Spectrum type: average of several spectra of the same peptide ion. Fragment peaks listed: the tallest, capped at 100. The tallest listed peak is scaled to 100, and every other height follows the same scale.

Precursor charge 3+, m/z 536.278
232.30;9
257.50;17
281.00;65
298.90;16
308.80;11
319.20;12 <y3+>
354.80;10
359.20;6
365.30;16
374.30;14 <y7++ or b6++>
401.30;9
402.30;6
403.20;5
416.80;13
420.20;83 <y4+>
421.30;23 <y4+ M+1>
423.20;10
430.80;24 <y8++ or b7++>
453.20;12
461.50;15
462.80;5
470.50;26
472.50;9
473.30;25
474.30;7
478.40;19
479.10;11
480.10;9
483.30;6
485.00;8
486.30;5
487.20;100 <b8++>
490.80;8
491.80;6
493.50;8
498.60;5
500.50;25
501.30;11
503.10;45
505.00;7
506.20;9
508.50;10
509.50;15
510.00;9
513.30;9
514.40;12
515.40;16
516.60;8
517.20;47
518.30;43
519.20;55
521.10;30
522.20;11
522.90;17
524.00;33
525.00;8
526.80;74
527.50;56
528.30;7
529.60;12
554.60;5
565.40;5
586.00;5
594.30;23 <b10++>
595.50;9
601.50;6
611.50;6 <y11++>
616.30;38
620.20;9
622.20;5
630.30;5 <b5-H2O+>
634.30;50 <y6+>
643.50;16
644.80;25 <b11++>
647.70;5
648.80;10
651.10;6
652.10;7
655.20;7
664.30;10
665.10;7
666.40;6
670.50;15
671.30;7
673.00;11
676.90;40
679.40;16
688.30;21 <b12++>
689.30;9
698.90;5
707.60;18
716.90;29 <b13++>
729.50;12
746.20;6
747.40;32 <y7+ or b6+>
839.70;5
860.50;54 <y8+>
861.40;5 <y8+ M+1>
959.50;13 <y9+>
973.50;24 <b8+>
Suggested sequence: NDRFDVIIVDTSGR (confident, 99%)
Elemental formula: C68H111N21O24
Theoretical neutral mass: 1605.8111 Da
Intensity explained: 30%
Backbone bonds with an ion: 8 of 13
Protein match: Signal recognition particle subunit SRP54 (srp54, P21565)
Protein positions: 181-194
Organism: Schizosaccharomyces pombe

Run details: Taxon: Schizosaccharomyces pombe. Fragmentation technique: CID. Fragment m/z values are accurate only to about 0.5.